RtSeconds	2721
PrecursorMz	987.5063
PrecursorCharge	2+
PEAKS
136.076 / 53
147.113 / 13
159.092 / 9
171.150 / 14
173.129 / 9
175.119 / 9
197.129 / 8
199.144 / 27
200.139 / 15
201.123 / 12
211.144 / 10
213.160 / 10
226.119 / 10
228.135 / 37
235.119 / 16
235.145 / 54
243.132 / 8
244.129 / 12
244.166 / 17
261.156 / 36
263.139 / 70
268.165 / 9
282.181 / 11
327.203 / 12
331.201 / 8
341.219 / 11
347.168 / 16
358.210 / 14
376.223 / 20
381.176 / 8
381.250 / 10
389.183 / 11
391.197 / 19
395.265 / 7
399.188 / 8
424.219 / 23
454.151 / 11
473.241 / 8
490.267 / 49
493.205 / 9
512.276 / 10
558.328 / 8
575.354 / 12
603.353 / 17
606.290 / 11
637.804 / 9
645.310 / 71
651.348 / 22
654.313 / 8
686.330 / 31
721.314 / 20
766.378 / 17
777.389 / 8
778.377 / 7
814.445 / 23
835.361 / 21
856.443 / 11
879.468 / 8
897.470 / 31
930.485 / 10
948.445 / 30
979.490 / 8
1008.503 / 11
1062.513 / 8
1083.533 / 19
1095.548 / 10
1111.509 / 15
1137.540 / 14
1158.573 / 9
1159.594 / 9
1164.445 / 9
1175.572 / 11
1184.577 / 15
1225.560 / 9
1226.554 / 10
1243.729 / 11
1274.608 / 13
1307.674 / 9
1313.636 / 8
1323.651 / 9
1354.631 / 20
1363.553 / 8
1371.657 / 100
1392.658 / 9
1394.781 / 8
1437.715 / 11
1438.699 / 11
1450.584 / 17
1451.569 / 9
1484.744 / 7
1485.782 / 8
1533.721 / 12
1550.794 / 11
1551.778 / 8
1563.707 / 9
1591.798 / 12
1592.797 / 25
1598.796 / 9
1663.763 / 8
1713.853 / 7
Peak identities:
ion	m/z
y1	147.11
y2	261.16
y3	424.22
y5	651.35
y6	766.38
y7	879.47
y8	1008.50
y9	1137.54
y10	1274.61
y10++	637.80
y11	1371.66
y11++	686.33
y12	1484.74
y13	1598.80
y14++	856.44
b2	263.14
b3	376.22
b4	490.27
b5	603.35
b9	1095.55
b11	1323.65
b12	1437.72
b13	1550.79
b14	1713.85
y2-NH3	244.13
y11-NH3	1354.63
y15-NH3++	897.47
b3-H2O	358.21
b4-NH3	473.24
a2	235.15
a5	575.35
internal IN-CO	200.14
internal LP	211.14
internal VI	213.16
internal IN	228.14
internal PH	235.12
internal EI	243.13
internal VIN	327.20
internal INL	341.22
internal NLY	391.20
internal PHEE	493.21
internal PHEEI	606.29
internal PHEEID	721.31
imm(Y)	136.08
Best match: YVINLPHEEIDNLYNK
How sure: 99%
Mods: none
Elemental formula: C90H136N22O28
Intensity explained: 56%
Bonds covered: 14 of 15
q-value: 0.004
Measured neutral mass: 1972.998 Da
Order not shown by the fragments: Y1-V2

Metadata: The digestion used trypsin. The data come from Q Exactive.